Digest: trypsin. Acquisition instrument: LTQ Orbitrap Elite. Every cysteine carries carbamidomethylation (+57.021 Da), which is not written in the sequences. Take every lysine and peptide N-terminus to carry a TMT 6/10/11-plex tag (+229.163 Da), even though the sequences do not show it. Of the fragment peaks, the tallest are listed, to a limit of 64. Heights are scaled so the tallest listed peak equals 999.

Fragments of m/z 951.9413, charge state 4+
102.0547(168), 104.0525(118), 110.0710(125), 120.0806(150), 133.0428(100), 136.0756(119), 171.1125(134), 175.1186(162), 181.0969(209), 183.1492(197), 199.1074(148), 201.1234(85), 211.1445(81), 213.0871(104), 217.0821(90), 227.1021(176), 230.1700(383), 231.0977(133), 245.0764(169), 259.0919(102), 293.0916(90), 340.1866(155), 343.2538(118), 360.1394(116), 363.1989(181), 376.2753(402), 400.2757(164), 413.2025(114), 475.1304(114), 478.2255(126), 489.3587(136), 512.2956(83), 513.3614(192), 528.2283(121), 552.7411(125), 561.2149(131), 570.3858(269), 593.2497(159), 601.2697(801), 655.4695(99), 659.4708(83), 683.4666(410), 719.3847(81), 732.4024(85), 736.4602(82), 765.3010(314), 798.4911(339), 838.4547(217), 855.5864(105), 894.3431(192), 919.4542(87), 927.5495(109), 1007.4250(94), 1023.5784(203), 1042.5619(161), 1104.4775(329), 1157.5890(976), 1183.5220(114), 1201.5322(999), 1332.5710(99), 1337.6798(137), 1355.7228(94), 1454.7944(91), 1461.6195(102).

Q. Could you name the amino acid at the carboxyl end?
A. Arginine, written R.

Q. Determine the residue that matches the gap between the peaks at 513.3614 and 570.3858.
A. The distance between the peaks is 57.0244, which fits the residue mass of glycine (G), 57.0215.

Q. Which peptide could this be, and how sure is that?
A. LGLGIDEDDPTVDDTSAAVTEEMPPLEGDDDTSR
Confidence: 0.99
Next best: n/a

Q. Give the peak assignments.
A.
1201.5322: y11+
1157.5890: b9+
601.2697: y11++
683.4666: b5+
230.1700: tag ion
798.4911: b6+
1104.4775: y10+
765.3010: y7+
570.3858: b4+
181.0969: internal PT-H2O
183.1492: internal PL-CO
513.3614: b3+
894.3431: y8+
363.1989: y3+
245.0764: internal DE
102.0547: E immonium
400.2757: b2+
175.1186: y1+
1042.5619: b8+
593.2497: y5+
340.1866: internal PLE
199.1074: internal PT
1337.6798: b11-H2O+
171.1125: internal GL
231.0977: internal TE
478.2255: y4+
552.7411: y10++
528.2283: internal PTVDD
343.2538: b1+
104.0525: M immonium
360.1394: internal TEE
1183.5220: y11-H2O+
413.2025: internal DPTV
475.1304: internal DEDD
213.0871: internal DP
259.0919: internal EE
1461.6195: y13+
655.4695: a5+
1332.5710: y12+
1007.4250: y9+
217.0821: internal DT
201.1234: internal TV
211.1445: internal PL

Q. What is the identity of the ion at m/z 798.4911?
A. The peak at m/z 798.4911 is b6+: the first 6 residues (LGLGID), charge 1+.